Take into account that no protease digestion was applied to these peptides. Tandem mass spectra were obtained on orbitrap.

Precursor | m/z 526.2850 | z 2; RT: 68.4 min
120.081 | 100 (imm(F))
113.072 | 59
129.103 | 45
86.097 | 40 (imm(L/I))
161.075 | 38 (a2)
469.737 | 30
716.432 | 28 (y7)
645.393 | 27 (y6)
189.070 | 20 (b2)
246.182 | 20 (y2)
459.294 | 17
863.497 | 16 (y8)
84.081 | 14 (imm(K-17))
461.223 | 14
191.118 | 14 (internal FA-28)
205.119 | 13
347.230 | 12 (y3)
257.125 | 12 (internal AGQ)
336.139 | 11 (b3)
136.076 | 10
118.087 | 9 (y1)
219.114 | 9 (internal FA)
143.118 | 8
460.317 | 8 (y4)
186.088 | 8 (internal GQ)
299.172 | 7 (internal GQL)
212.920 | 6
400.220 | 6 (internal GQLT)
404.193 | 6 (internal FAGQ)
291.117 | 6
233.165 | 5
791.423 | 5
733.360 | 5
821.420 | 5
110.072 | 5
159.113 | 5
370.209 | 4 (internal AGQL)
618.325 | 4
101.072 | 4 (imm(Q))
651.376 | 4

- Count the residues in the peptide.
  The peptide has 10 residues.

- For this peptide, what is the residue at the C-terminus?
  Valine, symbol V.

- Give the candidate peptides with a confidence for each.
  GMFAGQLTKV - near certain, 99%